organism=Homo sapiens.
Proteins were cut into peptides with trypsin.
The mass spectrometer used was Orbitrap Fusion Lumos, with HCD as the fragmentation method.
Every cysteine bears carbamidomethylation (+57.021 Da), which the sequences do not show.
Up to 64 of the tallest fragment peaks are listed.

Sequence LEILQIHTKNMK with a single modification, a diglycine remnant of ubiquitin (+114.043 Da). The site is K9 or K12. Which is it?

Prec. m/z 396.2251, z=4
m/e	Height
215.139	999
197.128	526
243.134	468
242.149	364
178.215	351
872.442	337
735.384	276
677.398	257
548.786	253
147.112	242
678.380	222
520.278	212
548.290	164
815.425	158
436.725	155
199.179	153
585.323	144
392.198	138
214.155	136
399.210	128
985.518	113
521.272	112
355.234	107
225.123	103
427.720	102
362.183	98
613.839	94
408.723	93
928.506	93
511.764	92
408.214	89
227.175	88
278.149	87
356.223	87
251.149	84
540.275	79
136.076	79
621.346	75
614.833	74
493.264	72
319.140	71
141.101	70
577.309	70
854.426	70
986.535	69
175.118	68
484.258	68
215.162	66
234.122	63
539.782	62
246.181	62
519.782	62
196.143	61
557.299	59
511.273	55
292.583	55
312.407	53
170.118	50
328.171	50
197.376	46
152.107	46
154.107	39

y1 at 147.112 and y2 at 278.149 will fit K9 but will not fit K12. K9 bears the modification, and the peptide is LEILQIHTK[GG]NMK.

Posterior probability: 99%
Assigned peaks: 147.11 y1 | 199.18 int. IL-28 | 214.16 int. LQ-28 | 215.14 a2 | 225.12 b2-18 | 227.18 int. IL | 242.15 int. LQ | 243.13 b2 | 251.15 int. IH | 278.15 y2 | 355.23 int. ILQ | 356.22 b3 | 392.20 y3 | 427.72 y6-18^2 | 436.73 y6^2 | 484.26 y7-18^2 | 493.26 y7^2 | 548.29 y8-18^2 | 548.79 y8-17^2 | 557.30 y8^2 | 613.84 y9^2 | 735.38 y5 | 854.43 y6-18 | 872.44 y6 | 985.52 y7